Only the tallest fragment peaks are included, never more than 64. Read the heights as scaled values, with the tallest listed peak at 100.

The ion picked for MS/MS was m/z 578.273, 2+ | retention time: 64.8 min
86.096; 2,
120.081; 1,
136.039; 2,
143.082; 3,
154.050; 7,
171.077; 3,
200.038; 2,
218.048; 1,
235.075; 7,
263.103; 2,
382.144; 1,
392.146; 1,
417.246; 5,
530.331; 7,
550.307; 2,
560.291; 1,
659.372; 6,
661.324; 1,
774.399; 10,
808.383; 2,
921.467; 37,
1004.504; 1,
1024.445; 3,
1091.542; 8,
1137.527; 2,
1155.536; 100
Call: SM(ox)FDEIREI
How sure: firm, 99%
Formula: C49H78N12O18S | Matched intensity: 84% | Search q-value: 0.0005 | Source protein: 5-hydroxytryptamine receptor 3B (HTR3B, O95264) | Organism: Homo sapiens
Annotation: 86.096 [Imm-L/I], 120.081 [Imm-F], 171.077 [b2-CH4SO], 235.075 [b2], 382.144 [b3], 392.146 [int. FDE], 417.246 [y3], 530.331 [y4], 659.372 [y5], 774.399 [y6], 921.467 [y7], 1004.504 [y8-CH4SO], 1024.445 [b8], 1155.536 [p]

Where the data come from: The sample was obtained from Homo sapiens. The study characterises the HLA class I immunopeptidome of an Ewing sarcoma cell line expressing HLA-A*02:01 to find presented epitopes of the tumour-associated antigen LOXHD1. Cells were analysed before and after interferon gamma exposure, and the eluted peptides were fractionated into pools before LC-MS. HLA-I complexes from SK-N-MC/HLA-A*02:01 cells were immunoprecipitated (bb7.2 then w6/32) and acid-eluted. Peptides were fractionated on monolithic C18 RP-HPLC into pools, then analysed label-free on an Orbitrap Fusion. The sample: run type: fraction series; strain: SK-N-MC expressing HLA-A*02:01; material: cells; health: Ewing sarcoma; treatment: untreated; extract: HLA class I peptides (bb7.2 immunoprecipitation); fraction: 8. Proteolytic digestion was not part of the sample preparation. The mass spectrometer was Orbitrap Fusion.